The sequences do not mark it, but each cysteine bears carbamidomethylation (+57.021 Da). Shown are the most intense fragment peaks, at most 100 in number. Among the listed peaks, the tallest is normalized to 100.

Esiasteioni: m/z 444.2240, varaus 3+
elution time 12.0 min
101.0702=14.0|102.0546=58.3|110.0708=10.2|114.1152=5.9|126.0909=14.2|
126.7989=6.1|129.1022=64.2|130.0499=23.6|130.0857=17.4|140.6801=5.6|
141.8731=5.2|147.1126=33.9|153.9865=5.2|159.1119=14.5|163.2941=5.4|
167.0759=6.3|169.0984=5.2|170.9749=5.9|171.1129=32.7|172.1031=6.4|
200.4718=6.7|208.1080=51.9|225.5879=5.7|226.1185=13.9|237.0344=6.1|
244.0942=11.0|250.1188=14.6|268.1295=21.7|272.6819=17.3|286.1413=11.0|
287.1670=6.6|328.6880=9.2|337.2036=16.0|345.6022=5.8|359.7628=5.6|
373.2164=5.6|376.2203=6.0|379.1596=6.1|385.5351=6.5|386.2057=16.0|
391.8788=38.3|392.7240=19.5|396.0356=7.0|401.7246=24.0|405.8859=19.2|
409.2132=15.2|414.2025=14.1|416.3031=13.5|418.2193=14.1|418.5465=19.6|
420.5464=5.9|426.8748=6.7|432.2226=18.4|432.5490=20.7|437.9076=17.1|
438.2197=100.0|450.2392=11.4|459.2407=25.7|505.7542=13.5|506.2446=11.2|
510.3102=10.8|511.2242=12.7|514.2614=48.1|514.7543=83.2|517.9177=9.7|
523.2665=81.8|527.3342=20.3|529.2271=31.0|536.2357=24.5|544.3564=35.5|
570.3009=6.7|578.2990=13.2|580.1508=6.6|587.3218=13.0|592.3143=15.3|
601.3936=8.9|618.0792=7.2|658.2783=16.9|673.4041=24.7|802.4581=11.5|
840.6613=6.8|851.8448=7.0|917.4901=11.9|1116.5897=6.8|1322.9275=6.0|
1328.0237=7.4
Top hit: (+42.01)-DKQDEEQRLK
Confidence: 0.99
Calculated monoisotopic mass: 1329.6525 Da | Matched intensity: 63% | Cleavages seen: 9 of 9 | Protein: Calreticulin (CALR, P27797) | Position in protein: 359-368 | Protein's organism: Homo sapiens | Measured neutral mass: 1329.650 Da | Order not shown by the fragments: none
Explained peaks: imm Q (101.0702), imm E (102.0546), y1-H2O (129.1022), a1 (130.0499), y1-NH3 (130.0857), y1 (147.1126), internal QD (244.0942), b2-H2O (268.1295), y4++ (272.6819), b2 (286.1413), y5-NH3++ (328.6880), y5++ (337.2036), a3 (386.2057), y9+++ (391.8788), y6-H2O++ (392.7240), y6++ (401.7246), b3 (414.2025), y3 (416.3031), parent-H2O+++ (438.2197), y7-H2O++ (450.2392), y7++ (459.2407), b4-H2O (511.2242), y8-H2O++ (514.2614), y8-NH3++ (514.7543), y8++ (523.2665), y4-NH3 (527.3342), b4 (529.2271), b8++ (536.2357), y4 (544.3564), y9-H2O++ (578.2990), y9++ (587.3218), b5 (658.2783), y5 (673.4041)

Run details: The sample was prepared from Homo sapiens. The digestion used trypsin. Fragmentation was done with HCD.